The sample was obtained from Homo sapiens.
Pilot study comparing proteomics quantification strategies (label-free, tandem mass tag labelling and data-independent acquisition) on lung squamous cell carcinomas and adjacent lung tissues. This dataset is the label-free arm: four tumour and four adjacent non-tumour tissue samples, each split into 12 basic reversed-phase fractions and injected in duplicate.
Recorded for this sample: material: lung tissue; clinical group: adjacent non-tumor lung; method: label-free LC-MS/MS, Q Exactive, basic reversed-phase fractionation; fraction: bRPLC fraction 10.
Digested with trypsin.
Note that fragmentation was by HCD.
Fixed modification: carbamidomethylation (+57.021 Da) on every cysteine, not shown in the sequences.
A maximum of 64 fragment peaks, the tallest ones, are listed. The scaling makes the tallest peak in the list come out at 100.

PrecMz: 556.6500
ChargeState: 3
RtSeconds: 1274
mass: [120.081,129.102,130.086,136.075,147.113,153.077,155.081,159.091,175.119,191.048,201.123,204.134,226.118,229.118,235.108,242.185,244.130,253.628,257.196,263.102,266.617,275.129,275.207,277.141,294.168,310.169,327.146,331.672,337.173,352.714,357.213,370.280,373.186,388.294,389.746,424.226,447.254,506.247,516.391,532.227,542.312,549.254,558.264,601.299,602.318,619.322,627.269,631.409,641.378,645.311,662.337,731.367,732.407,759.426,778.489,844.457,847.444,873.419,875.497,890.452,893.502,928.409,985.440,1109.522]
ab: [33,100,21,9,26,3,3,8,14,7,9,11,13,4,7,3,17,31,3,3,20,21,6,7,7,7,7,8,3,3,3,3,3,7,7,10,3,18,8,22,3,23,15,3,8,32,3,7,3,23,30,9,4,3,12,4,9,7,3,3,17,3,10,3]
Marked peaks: 120.081: immonium F | 129.102: y1-18 | 130.086: y1-17 | 147.113: y1 | 153.077: a1 | 201.123: internal DL-28 | 229.118: internal DL | 235.108: internal DF-28 | 242.185: internal KL | 244.130: internal DK | 257.196: y2-18 | 263.102: internal DF | 266.617: b4-17^2+ | 275.129: b4^2+ | 275.207: y2 | 331.672: b5^2+ | 337.173: b2 | 357.213: internal DKL | 370.280: y3-18 | 388.294: y3 | 389.746: y6^2+ | 447.254: y7^2+ | 516.391: y4 | 532.227: b4-17 | 549.254: b4 | 631.409: y5 | 645.311: b5-17 | 662.337: b5 | 778.489: y6 | 873.419: b7-17 | 875.497: y7-18 | 890.452: b7 | 893.502: y7
Call: [Carbamyl]-HRPDLIDFDKLKK, probability 90%
Modified residues: carbamylation on the N-terminus
Elemental formula: C75H122N22O21
Calculated monoisotopic mass: 1666.9155 Da
Residues whose order the peaks leave open: H1-R2, P3-D4